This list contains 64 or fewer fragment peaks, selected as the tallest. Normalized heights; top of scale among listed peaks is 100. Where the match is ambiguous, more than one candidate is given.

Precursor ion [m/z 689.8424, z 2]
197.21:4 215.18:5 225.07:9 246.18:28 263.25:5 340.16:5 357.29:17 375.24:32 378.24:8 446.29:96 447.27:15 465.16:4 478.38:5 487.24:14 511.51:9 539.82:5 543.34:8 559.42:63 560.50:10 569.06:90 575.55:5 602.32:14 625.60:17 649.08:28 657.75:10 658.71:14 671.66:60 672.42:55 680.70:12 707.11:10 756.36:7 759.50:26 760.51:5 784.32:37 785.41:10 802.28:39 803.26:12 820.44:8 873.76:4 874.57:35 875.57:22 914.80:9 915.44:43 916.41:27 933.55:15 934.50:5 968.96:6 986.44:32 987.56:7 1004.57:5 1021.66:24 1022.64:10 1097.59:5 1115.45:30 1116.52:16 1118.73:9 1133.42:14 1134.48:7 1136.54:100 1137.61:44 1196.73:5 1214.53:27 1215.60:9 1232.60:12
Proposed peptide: [Acetyl]-SLDM[Oxidation]DSIIAEVK
Match confidence: low, 40%
Observed mass: 1377.670 Da
Peaks accounted for:
1136.54 y10+
446.29 y4+
569.06 y10++
559.42 y5+
672.42 y6+
1137.61 y10+ 13C
915.44 b8-H2O+
802.28 b7-H2O+
874.57 y8+
986.44 b9-H2O+
375.24 y3+
1115.45 b10-H2O+
246.18 y2+
1214.53 b11-H2O+
916.41 b8-H2O+ 13C
759.50 y7+
1021.66 y9+
875.57 y8+ 13C
357.29 y3-H2O+
625.60 y11++
1116.52 b10-H2O+ 13C
933.55 b8+
447.27 y4+ 13C
1133.42 b10+
602.32 b5-H2O+
487.24 b4-H2O+
680.70 p-H2O++
1232.60 b11+
803.26 b7-H2O+ 13C
560.50 y5+ 13C
1022.64 y9+ 13C
225.07 b2-H2O+
1215.60 b11-H2O+ 13C
511.51 y9++
820.44 b7+
987.56 b9-H2O+ 13C
1134.48 b10+ 13C
934.50 b8+ 13C
215.18 a2+
340.16 b3-H2O+
760.51 y7+ 13C

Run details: The sample under study is from Homo sapiens. Conditions of this sample: strain: MCF-7; material: cells; extract: immunoprecipitate, in-gel trypsin digest. Digestion: trypsin. Fragment masses are of low resolution, good to about 0.5 m/z.